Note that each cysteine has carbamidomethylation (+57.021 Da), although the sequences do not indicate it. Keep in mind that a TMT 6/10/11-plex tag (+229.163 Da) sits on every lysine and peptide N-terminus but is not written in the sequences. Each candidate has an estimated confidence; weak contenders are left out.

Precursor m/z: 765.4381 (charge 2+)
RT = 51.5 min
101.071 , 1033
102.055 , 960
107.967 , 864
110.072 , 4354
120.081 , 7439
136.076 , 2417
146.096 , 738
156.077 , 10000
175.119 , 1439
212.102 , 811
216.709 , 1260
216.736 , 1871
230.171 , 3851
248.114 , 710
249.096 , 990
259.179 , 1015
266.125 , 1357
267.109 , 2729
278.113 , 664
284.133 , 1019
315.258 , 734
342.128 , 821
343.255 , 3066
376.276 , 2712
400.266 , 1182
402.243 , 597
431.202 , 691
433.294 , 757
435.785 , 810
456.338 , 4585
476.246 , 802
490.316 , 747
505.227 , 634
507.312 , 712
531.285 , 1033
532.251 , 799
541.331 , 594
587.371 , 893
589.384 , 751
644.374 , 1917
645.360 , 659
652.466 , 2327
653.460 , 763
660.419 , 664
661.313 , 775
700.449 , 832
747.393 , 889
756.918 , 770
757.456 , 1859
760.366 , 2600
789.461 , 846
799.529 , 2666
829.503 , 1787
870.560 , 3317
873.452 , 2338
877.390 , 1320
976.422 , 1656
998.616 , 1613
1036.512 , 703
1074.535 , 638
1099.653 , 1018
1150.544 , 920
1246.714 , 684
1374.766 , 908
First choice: LLPVFAQTFQH - 99%
Elemental formula: C71[13C]4H113N16[15N]O17
Calculated monoisotopic mass: 1528.8605 Da
Matched intensity: 52%
Bonds covered: 9 of 10
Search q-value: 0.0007
Observed mass: 1528.862 Da
Peak identities:
y1: 156.08
y2: 284.13
y3: 431.20
y4: 532.25
y9: 1074.54
b1: 343.26
b2: 456.34
b4: 652.47
b5: 799.53
b6: 870.56
b7: 998.62
b8: 1099.65
y2-H2O: 266.13
y2-NH3: 267.11
a1: 315.26
parent-NH3++: 756.92
Imm-Q: 101.07
Imm-H: 110.07
Imm-F: 120.08
whole tag: 230.17

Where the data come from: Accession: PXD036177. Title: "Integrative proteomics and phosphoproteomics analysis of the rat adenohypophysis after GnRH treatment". The sample material stems from Rattus norvegicus. The sample: material: adenohypophysis; multiplexed conditions: negative control and GnRH (gonadorelin) treated. The protein sample was treated with trypsin for digestion. Fragmentation was carried out by HCD, with Q Exactive HF as the instrument.